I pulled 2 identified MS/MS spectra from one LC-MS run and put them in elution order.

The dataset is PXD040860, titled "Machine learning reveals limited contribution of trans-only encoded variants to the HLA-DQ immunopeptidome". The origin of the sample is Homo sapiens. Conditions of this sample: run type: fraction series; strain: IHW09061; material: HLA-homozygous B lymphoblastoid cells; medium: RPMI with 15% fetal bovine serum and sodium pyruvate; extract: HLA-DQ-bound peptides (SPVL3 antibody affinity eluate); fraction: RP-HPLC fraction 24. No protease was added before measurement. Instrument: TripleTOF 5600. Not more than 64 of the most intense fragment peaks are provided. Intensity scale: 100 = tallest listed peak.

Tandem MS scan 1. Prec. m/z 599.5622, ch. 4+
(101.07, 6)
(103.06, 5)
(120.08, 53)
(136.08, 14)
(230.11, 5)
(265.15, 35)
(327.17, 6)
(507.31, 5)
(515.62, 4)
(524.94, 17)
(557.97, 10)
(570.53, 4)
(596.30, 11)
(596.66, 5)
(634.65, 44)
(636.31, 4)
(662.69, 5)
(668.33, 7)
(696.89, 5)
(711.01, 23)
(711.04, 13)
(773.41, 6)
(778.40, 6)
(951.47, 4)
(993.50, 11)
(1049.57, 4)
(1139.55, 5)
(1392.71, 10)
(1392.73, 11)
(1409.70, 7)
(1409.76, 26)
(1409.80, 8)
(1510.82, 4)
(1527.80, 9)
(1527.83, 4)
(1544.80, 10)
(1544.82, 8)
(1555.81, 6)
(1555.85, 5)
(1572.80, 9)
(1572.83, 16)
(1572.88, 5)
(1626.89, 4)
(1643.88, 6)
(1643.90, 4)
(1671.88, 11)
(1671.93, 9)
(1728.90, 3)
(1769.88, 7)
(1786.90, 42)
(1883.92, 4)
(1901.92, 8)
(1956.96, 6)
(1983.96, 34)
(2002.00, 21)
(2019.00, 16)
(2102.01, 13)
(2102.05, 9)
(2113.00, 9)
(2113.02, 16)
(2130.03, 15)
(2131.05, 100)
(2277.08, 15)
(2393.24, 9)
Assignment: RPGRGEPRFISVGYVDDTQFV (very likely, 90%)
Modified residues: none
Theoretical neutral mass: 2394.2080 Da
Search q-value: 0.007
Neutral mass: 2394.220 Da
Assigned peaks:
- 265.15: y2
- 327.17: b6++
- 1409.76: b13
- 1572.83: b14
- 524.94: b14+++
- 1671.93: b15
- 557.97: b15+++
- 1786.90: b16
- 596.30: b16+++
- 1901.92: b17
- 951.47: b17++
- 634.65: b17+++
- 668.33: b18+++
- 2131.05: b19
- 711.04: b19+++
- 1139.55: b20++
- 636.31: b6-NH3
- 1392.73: b13-NH3
- 696.89: b13-NH3++
- 1555.81: b14-NH3
- 778.40: b14-NH3++
- 1769.88: b16-NH3
- 1883.92: b17-H2O
- 993.50: b18-NH3++
- 2113.02: b19-H2O
- 1544.82: a14
- 1643.90: a15
- 230.11: int(TQ)
- 120.08: Imm-F
- 136.08: Imm-Y

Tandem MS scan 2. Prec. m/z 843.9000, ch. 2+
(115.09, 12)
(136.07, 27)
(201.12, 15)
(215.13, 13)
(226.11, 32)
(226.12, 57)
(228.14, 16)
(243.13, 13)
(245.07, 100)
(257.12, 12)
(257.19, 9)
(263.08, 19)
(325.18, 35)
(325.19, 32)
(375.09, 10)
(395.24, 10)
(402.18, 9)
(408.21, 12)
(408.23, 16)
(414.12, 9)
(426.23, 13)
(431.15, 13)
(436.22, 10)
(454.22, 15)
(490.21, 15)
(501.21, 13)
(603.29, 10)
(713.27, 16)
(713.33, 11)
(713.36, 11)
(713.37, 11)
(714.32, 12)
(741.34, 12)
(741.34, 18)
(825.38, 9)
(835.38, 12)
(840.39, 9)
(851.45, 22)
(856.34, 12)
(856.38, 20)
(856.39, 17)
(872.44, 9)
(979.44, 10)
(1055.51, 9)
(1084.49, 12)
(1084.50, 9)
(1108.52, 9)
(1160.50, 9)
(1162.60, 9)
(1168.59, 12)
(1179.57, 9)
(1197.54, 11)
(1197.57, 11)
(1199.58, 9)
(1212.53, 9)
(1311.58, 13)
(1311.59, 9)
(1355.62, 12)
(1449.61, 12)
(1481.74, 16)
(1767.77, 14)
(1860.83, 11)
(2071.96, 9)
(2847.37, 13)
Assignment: EVPQVTWEDIGGLED (very likely, 90%)
Modified residues: none
Theoretical neutral mass: 1685.7784 Da
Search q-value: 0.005
Neutral mass: 1685.785 Da
Assigned peaks:
- 263.08: y2
- 490.21: y5
- 603.29: y6
- 454.22: b4
- 1084.49: b9
- 1197.57: b10
- 1311.59: b12
- 245.07: y2-H2O
- 436.22: b4-H2O
- 1179.57: b10-H2O
- 835.38: p-NH3++
- 325.19: int(VPQ)
- 431.15: int(WED)